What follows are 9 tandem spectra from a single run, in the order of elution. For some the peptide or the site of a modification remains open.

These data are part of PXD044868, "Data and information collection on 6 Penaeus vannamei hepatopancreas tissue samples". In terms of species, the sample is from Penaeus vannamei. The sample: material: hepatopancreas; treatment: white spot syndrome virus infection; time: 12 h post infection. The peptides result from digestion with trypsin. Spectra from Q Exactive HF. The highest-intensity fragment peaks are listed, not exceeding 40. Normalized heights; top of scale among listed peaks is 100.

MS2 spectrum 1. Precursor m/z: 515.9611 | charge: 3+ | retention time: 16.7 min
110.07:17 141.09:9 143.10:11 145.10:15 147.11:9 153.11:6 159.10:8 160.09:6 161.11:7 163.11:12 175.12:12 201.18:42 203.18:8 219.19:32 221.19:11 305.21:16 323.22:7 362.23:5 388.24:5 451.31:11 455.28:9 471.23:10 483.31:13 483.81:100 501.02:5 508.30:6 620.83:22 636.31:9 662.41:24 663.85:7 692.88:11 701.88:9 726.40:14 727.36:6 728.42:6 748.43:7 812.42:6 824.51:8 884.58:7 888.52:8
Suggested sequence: (+304.21)-GK(+304.21)DTVTC(+57.02)R isolated at M+1
Certainty: very low, 30%
Runners-up: nothing close
Ion assignments:
| m/z | ion |
|---|---|
| 175.12 | y1 |
| 362.23 | b1 |
| 455.28 | b3^2 |
| 636.31 | y5 |

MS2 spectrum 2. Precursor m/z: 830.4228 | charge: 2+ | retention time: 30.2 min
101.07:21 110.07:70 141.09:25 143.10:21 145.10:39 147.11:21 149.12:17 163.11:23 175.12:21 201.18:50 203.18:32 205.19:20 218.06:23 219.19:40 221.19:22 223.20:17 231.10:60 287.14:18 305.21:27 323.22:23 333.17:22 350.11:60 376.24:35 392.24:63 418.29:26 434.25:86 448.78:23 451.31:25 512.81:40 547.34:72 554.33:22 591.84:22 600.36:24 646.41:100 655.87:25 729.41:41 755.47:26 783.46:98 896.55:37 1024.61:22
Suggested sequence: (+304.21)-EIVHIQTGQC(+57.02)GN
Certainty: very high, 99%
Runners-up: nothing close
Precursor mass error: -2.6 ppm
Ion assignments:
| m/z | ion |
|---|---|
| 101.07 | imm(Q) |
| 110.07 | imm(H) |
| 218.06 | C(+57.02)G internal |
| 287.14 | QTG internal |
| 350.11 | y3 |
| 434.25 | b1 |
| 512.81 | b6^2 |
| 547.34 | b2 |
| 554.33 | b7-H2O^2 |
| 591.84 | b8^2 |
| 646.41 | b3 |
| 655.87 | b9^2 |
| 755.47 | a4 |
| 783.46 | b4 |
| 896.55 | b5 |
| 1024.61 | b6 |

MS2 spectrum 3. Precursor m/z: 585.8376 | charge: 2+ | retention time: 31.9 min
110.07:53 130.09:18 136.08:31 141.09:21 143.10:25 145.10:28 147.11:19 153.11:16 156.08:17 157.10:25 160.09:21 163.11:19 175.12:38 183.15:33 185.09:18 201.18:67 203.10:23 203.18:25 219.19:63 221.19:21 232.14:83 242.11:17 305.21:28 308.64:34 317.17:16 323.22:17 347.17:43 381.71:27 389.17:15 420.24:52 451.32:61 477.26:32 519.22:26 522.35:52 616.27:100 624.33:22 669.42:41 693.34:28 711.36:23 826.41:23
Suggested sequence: TTGELFAK(+304.21)
Certainty: very high, 99%
Runners-up: nothing close
Precursor mass error: +0.6 ppm | Protein match: Putative NECAP-like protein (C7M84_025135, A0A423TZ39)
Ion assignments:
| m/z | ion |
|---|---|
| 185.09 | b2-H2O |
| 203.10 | b2 |
| 242.11 | b3-H2O |
| 389.17 | b4 |
| 451.32 | y1 |
| 522.35 | y2 |
| 669.42 | y3 |

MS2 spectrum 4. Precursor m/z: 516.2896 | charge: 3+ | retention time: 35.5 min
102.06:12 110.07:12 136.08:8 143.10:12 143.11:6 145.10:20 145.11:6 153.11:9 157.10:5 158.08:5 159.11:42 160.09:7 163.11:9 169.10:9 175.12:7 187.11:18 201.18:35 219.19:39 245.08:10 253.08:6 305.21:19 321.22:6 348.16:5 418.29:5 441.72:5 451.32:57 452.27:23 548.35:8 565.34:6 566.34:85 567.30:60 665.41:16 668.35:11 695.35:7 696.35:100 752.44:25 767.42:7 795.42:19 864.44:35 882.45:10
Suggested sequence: (+304.21)-FN(+0.98)EVSVDK(+304.21)
Certainty: very high, 99%
Runners-up: nothing close
Precursor mass error: -2.0 ppm
Ion assignments:
| m/z | ion |
|---|---|
| 102.06 | imm(E) |
| 159.11 | VS-CO internal |
| 169.10 | VS-H2O internal |
| 187.11 | VS internal |
| 245.08 | N(+0.98)E internal |
| 305.21 | tag ion |
| 451.32 | y1 |
| 566.34 | y2 |
| 567.30 | b2 |
| 665.41 | y3 |
| 668.35 | a3 |
| 696.35 | b3 |
| 752.44 | y4 |
| 767.42 | a4 |
| 795.42 | b4 |
| 864.44 | b5-H2O |
| 882.45 | b5 |

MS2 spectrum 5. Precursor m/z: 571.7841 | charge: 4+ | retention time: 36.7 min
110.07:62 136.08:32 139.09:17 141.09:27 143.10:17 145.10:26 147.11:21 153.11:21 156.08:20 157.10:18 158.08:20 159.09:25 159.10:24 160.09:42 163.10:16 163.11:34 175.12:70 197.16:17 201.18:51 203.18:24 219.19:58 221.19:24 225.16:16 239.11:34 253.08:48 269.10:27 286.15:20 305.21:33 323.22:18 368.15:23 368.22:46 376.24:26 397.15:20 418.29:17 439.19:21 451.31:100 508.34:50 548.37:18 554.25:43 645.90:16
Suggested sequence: THEAIDDEGWLHSGDIGK(+304.21)
Certainty: moderate, 75%
Runners-up: nothing close
Ion assignments:
| m/z | ion |
|---|---|
| 110.07 | imm(H) |
| 159.09 | imm(W) |
| 239.11 | b2 |
| 368.15 | b3 |
| 439.19 | b4 |
| 451.31 | y1 |
| 508.34 | y2 |

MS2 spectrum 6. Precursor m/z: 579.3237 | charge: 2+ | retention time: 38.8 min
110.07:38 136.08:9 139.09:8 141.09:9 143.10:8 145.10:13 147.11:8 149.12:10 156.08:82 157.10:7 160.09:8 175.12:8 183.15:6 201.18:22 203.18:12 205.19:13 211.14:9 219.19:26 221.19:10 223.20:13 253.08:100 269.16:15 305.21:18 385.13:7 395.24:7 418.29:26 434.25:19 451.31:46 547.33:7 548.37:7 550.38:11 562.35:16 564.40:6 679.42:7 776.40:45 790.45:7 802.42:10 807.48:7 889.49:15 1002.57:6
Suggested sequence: (+304.21)-EINDILH
Certainty: very high, 98%
Runners-up: nothing close
Precursor mass error: -5.7 ppm | Protein match: Uncharacterized protein (C7M84_024389, A0A3R7MPE8)
Ion assignments:
| m/z | ion |
|---|---|
| 110.07 | imm(H) |
| 156.08 | y1 |
| 269.16 | y2 |
| 305.21 | tag ion |
| 434.25 | b1 |
| 547.33 | b2 |
| 776.40 | b4 |
| 889.49 | b5 |
| 1002.57 | b6 |

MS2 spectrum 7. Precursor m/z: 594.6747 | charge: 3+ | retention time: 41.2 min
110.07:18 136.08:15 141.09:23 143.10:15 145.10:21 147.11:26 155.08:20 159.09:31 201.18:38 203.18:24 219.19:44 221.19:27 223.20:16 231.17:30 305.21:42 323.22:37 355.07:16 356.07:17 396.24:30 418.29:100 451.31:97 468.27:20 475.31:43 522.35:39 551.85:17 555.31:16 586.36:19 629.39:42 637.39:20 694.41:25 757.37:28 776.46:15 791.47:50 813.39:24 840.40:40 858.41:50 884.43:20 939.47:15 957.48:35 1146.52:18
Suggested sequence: (+304.21)-LGPGFSQPGWK(+304.21)
Certainty: very high, 99%
Runners-up: nothing close
Precursor mass error: -3.5 ppm | Protein match: Peptidase M28 domain-containing protein (C7M84_016667, A0A423SMH0)
Ion assignments:
| m/z | ion |
|---|---|
| 159.09 | imm(W) |
| 305.21 | tag ion |
| 396.24 | y4^2 |
| 418.29 | b1 |
| 451.31 | y1 |
| 475.31 | b2 |
| 629.39 | b4 |
| 637.39 | y2 |
| 694.41 | y3 |
| 776.46 | b5 |
| 791.47 | y4 |

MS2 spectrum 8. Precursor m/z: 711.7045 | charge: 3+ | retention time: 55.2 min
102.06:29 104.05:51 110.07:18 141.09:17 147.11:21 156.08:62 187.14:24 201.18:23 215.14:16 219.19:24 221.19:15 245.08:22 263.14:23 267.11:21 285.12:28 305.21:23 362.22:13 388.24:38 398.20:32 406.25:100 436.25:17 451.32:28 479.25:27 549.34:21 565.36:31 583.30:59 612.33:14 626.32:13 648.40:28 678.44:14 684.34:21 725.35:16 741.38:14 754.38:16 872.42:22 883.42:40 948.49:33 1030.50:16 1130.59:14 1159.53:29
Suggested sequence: (+304.21)-TPGTTEGVTLMETIIEH
Certainty: very high, 99%
Runners-up: nothing close
Precursor mass error: -2.9 ppm | Protein match: FAD-binding PCMH-type domain-containing protein (C7M84_017304, A0A3R7PZQ0)
Ion assignments:
| m/z | ion |
|---|---|
| 102.06 | imm(E) |
| 104.05 | imm(M) |
| 110.07 | imm(H) |
| 156.08 | y1 |
| 267.11 | y2-H2O |
| 285.12 | y2 |
| 398.20 | y3 |
| 406.25 | b1 |
| 612.33 | y5 |
| 741.38 | y6 |
| 872.42 | y7 |
| 948.49 | b7 |
| 1130.59 | b9-H2O |

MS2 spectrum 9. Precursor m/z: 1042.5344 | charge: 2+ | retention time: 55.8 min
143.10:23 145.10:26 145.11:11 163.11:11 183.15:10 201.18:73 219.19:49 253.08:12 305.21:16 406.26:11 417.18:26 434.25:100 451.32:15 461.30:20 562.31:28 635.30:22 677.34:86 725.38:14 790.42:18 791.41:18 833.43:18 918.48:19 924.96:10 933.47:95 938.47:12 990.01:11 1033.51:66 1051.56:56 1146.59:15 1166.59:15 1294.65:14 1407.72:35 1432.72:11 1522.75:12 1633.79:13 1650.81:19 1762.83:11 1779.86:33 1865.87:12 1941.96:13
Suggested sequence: (+304.21)-EQDLQDLFRPFGDIS
Certainty: very high, 99%
Runners-up: nothing close
Precursor mass error: +0.7 ppm | Protein match: Eukaryotic translation initiation factor 3 subunit G (C7M84_022326, A0A3R7QN85)
Ion assignments:
| m/z | ion |
|---|---|
| 406.26 | a1 |
| 417.18 | PFGD internal |
| 434.25 | b1 |
| 562.31 | b2 |
| 635.30 | y6 |
| 677.34 | b3 |
| 725.38 | b9^2 |
| 790.42 | b4 |
| 791.41 | y7 |
| 918.48 | b5 |
| 924.96 | b13-NH3^2 |
| 933.47 | b13^2 |
| 938.47 | y8 |
| 990.01 | b14^2 |
| 1033.51 | b6 |
| 1051.56 | y9 |
| 1146.59 | b7 |
| 1166.59 | y10 |
| 1294.65 | y11 |
| 1407.72 | y12 |
| 1432.72 | b9-NH3 |
| 1522.75 | y13 |
| 1633.79 | y14-NH3 |
| 1650.81 | y14 |